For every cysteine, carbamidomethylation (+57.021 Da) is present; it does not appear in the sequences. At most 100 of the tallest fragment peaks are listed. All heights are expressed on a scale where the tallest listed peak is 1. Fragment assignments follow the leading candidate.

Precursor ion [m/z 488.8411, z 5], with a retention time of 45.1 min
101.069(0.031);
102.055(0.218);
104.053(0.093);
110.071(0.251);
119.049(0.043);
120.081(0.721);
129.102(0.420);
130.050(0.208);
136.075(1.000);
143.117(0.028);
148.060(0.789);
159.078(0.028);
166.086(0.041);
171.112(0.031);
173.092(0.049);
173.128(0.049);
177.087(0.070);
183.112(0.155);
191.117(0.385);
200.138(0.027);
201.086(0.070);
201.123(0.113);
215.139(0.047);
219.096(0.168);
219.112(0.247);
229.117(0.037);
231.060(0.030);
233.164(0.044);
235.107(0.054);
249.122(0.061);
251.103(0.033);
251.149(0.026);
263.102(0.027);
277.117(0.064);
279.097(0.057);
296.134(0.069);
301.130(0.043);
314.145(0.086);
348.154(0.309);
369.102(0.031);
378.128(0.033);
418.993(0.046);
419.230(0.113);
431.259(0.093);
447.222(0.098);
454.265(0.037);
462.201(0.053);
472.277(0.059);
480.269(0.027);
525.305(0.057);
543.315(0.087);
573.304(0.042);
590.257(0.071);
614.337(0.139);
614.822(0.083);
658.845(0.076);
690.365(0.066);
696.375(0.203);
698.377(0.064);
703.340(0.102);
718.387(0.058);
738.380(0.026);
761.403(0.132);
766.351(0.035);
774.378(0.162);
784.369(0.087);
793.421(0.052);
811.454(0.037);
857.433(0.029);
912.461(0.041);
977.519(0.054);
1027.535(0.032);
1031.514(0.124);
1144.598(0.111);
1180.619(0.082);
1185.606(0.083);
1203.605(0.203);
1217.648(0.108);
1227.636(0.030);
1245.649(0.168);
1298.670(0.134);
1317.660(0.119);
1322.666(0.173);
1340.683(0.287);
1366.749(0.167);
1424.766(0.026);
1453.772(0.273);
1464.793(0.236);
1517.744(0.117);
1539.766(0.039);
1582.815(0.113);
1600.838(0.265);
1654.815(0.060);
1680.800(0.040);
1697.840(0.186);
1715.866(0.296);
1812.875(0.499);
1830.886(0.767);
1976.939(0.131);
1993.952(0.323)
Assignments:
mz,ion
102.06,imm(E)
110.07,imm(H)
120.08,imm(F)
136.08,imm(Y)
143.12,GI-CO internal
159.08,y2-H2O
171.11,GI internal
177.09,y2
191.12,a2
201.12,EV-CO internal
219.11,b2
229.12,EV internal
231.06,DD internal
235.11,DF-CO internal
249.12,FE-CO internal
251.10,YD-CO internal
251.15,LH internal
263.10,DF internal
277.12,FE internal
279.10,YD internal
296.13,y3-H2O
301.13,HY internal
314.15,y3
348.15,b3
378.13,DDF internal
419.23,a4
447.22,b4
718.39,y12-H2O++
766.35,y7-H2O
784.37,y7
912.46,y8
1185.61,y10-H2O
1322.67,y11-H2O
1340.68,y11
1453.77,y12
1582.82,y13-H2O
1600.84,y13
1697.84,y14-H2O
1715.87,y14
1812.88,y15-H2O
1830.89,y15
1976.94,y16-NH3
1993.95,y16
Putative peptide: AFEVYDDFLHYKKGIYHHTG [99%]
Modified residues: none
Calculated mass: 2439.1648 Da
Error: +1.8 ppm
Matched intensity: 57%
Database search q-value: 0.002
Protein: Dipeptidyl peptidase 1 (CTSC, P53634)
Location: 373-392
Neutral mass: 2439.169 Da
Order taken from the database: A1-F2, H10-K12, G14-H17, T19-G20

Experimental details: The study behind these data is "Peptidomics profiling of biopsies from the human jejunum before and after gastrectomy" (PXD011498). Sample source (organism): Homo sapiens. The peptides were measured without protease digestion. The data come from Q Exactive.